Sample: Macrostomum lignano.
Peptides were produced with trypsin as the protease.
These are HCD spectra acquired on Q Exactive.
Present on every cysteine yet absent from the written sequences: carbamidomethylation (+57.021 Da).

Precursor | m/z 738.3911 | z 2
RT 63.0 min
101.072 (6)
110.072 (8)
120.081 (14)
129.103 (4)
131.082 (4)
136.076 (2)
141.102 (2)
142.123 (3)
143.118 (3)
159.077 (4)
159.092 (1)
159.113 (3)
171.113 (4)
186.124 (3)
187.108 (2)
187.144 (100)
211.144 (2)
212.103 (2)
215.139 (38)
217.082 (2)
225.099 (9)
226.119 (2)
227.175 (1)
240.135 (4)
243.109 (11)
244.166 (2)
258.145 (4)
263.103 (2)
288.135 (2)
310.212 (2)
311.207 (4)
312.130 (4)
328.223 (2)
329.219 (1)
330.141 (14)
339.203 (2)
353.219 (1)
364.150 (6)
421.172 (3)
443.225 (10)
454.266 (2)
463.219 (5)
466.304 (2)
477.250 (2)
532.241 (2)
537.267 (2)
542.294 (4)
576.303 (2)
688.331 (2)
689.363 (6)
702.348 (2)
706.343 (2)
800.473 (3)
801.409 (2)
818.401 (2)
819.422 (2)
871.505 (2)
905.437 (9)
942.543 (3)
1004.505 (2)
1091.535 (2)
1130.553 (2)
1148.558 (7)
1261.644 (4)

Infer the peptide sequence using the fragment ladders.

Precursor m/z = 738.3911, charge = 2+, neutral mass = 1474.768 Da.

y-ion series, C-terminus onward, starting at 19.018 (water plus a proton):
y2 243.109: +224.091 = tentatively H + S, order unknown
y3 330.141: +87.032 = S
y4 443.225: +113.084 = L/I
y5 542.294: +99.069 = V
y6 689.363: +147.069 = F
y7 818.401: +129.038 = E
y8 905.437: +87.036 = S
y9 1004.505: +99.068 = V
y10 1091.535: +87.030 = S
y11 1148.558: +57.023 = G
y12 1261.644: +113.086 = L/I
End of the y ladder to MH+: 214.13 = tentatively L/I + T, order unknown

b fragments, read from the N-terminus, starting with one proton (1.007):
b2 215.139: +214.132 = tentatively L/I + T, order unknown
b3 328.223: +113.084 = L/I

Sequence with mass gaps: [214.132 Da]LGSVSEFVLS[224.091 Da]. L = Leu or Ile.

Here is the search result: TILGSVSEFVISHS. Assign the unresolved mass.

214.132 = TI (calculated 214.132)
224.091 = HS (calculated 224.091)
Peptide mass: 1474.767 Da (calculated).

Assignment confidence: secure, 99%
Peak identities: 187.144 a2 | 215.139 b2 | 330.141 y3 | 120.081 F immonium | 243.109 y2 | 443.225 y4 | 905.437 y8 | 225.099 y2-H2O | 110.072 H immonium | 1148.558 y11 | 689.363 y6 | 364.150 SEF internal | 463.219 VSEF internal | 312.130 y3-H2O | 258.145 LGS internal | 542.294 y5 | 240.135 LGS-H2O internal | 171.113 LG internal | 1261.644 y12 | 143.118 LG-CO internal | 159.113 SV-CO internal | 818.401 y7 | 537.267 y10-H2O^2 | 328.223 b3 | 1004.505 y9 | 187.108 SV internal | 1130.553 y11-H2O | 1091.535 y10 | 310.212 b3-H2O | 454.266 b5-H2O | 217.082 SE internal | 227.175 IL internal